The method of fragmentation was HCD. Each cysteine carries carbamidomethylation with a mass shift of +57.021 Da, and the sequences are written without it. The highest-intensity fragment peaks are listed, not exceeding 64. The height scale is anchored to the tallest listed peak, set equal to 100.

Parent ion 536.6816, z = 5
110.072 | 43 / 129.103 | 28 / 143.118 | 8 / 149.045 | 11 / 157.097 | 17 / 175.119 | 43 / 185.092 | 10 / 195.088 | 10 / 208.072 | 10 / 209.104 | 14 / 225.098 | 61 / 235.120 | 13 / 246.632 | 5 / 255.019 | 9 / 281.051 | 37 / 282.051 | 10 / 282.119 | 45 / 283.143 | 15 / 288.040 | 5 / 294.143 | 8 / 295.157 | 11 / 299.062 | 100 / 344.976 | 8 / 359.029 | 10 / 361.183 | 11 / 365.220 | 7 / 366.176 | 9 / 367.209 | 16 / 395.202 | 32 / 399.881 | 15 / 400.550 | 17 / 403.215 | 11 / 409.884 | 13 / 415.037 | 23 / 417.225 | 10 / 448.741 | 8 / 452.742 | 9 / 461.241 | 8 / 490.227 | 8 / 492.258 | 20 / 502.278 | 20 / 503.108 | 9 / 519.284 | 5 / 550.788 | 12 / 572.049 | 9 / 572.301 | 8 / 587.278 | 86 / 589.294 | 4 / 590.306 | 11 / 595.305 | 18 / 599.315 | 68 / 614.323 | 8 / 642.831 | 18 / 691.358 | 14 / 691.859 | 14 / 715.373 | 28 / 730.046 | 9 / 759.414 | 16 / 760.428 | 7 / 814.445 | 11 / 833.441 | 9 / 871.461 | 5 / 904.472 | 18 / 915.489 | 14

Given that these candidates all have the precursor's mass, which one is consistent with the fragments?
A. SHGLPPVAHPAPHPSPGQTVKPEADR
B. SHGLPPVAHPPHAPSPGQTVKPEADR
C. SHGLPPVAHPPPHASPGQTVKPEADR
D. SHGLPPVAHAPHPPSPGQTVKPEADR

B, namely SHGLPPVAHPPHAPSPGQTVKPEADR.

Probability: 99%
Ions assigned:
110.07 → immonium H
157.10 → int. PS-CO
175.12 → y1
185.09 → int. PS
195.09 → int. HG
209.10 → int. AH
225.10 → b2
235.12 → int. HP
246.63 → b5(2+)
282.12 → b3
294.14 → y5(2+)
295.16 → b6(2+)
361.18 → y3
365.22 → int. GLPP
367.21 → a4
395.20 → b4
399.88 → y11(3+)
409.88 → b12(3+)
448.74 → b9(2+)
461.24 → y13(3+)
490.23 → y4
492.26 → b5
502.28 → int. PPVAH
550.79 → y10(2+)
587.28 → y5
590.31 → y11-H2O(2+)
595.31 → y17(3+)
599.32 → y11(2+)
614.32 → b12(2+)
642.83 → y12(2+)
691.36 → y13(2+)
691.86 → y13(2+) isotope
715.37 → y6
730.05 → y21(3+)
759.41 → b8
814.45 → y7
915.49 → y8